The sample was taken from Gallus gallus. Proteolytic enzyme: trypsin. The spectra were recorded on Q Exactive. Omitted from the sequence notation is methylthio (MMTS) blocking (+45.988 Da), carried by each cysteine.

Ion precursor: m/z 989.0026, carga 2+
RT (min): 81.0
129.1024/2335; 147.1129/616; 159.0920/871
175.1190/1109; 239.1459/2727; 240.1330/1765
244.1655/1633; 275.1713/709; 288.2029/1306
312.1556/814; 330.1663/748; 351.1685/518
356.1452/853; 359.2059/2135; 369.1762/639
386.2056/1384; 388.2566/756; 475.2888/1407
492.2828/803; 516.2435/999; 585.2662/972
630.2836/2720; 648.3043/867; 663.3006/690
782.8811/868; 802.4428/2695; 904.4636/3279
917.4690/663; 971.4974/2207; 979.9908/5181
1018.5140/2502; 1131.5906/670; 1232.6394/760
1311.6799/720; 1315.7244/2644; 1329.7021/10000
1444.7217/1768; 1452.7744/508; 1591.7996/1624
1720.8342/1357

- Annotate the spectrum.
  175.1190 = y1 +R | 359.2059 = y3 +PS | 802.4428 = y8 | 917.4690 = y9 +D | 1018.5140 = y10 +T | 1131.5906 = y11 +I | 1232.6394 = y12 +T | 1329.7021 = y13 +P | 1444.7217 = y14 +D | 1591.7996 = y15 +F | 1720.8342 = y16 +E | 386.2056 = b3 +QKE | 648.3043 = b5 +FD | 1311.6799 = y13-18 | 239.1459 = b2-18 | 240.1330 = b2-17 | 369.1762 = b3-17 | 516.2435 = b4-17 | 630.2836 = b5-18 | 979.9908 = precursor-18^2 | 312.1556 = internal ITD-18 | 330.1663 = internal ITD

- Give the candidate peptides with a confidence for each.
  QKEFDPTITDGSLSVPSR
P(correct): 0.99